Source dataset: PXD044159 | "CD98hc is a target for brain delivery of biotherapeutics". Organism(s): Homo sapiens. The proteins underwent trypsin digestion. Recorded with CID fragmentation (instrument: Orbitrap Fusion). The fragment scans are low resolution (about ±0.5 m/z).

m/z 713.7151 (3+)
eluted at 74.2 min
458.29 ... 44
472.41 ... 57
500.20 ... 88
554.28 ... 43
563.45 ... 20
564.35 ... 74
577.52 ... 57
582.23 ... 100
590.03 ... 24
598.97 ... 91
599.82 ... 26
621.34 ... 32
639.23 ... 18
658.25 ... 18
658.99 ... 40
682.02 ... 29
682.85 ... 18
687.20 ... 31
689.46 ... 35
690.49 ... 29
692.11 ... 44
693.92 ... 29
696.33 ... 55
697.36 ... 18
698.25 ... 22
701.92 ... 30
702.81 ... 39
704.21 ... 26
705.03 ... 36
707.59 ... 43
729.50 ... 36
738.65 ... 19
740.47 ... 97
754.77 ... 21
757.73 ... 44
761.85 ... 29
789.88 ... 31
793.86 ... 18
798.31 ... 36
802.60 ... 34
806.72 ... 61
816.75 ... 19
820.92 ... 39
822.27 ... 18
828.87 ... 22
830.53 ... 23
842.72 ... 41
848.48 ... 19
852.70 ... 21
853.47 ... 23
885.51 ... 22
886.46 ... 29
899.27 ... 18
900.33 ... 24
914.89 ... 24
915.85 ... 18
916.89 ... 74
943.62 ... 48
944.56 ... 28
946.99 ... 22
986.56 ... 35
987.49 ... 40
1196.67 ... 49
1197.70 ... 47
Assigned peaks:
| m/z | ion |
|---|---|
| 500.20 | y4 |
| 885.51 | y8 |
| 986.56 | y9 +T |
| 1196.67 | y11 +PL |
| 598.97 | y11²⁺ |
| 899.27 | y17²⁺ |
| 806.72 | b6 |
| 943.62 | b7 +H |
| 472.41 | b7²⁺ |
| 577.52 | b9²⁺ +PL |
| 692.11 | b11²⁺ +TQ |
| 820.92 | b14²⁺ +SAV |
| 886.46 | b15²⁺ +M |
| 914.89 | b16²⁺ +G |
| 590.03 | y11-H2O²⁺ |
| 944.56 | b7+i |
Putative peptide: [TMT6plex]-LATGFSHPLTQSAVMGHR
P(correct): 0.98
Mods: a TMT 6/10/11-plex tag on the N-terminus | Chemical formula: C91[13C]4H152N27[15N]O26S | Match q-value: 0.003 | Protein: Cytochrome b-245 chaperone 1 (CYBC1, Q9BQA9) | Neutral mass: 2138.123 Da | Order not fixed by the main ion series: A2-S6, P8-L9, S12-V14, H17-R18